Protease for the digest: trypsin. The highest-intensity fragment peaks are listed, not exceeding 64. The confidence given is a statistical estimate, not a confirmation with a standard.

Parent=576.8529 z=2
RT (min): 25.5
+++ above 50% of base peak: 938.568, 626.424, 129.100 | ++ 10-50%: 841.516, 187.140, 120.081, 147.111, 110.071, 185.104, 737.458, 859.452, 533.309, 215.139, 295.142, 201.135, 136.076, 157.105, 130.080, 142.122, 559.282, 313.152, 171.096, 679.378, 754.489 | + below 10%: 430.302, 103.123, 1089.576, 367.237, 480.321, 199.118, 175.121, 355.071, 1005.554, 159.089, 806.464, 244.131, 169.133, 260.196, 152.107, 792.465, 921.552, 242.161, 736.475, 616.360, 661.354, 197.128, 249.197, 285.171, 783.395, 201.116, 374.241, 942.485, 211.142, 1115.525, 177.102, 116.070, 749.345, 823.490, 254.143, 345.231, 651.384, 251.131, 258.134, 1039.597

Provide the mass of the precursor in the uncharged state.
1151.691 Da. Working: subtract the proton mass 1.00728 from the m/z, then multiply by 2.

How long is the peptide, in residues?
A total of 11 residues.

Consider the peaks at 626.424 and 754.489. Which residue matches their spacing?
Taking the difference yields 128.065, in agreement with glutamine (Q), residue mass 128.059.

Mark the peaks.
147.111 -> y1; 260.196 -> y2; 430.302 -> y4; 626.424 -> y6; 754.489 -> y7; 841.516 -> y8; 938.568 -> y9; 215.139 -> b2; 737.458 -> y7-NH3; 921.552 -> y9-NH3; 197.128 -> b2-H2O; 295.142 -> internal PSQ-H2O; 313.152 -> internal PSQ; 367.237 -> internal PVGL; 480.321 -> internal PVGLI

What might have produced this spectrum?
LTPSQPVGLIK [0.99]

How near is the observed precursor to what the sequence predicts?
Calculated m/z: 576.8530; error: -0.1 ppm.

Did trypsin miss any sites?
Zero missed sites.

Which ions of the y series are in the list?
y1, y2, y4, y6, y7, y8 and y9.

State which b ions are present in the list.
b2.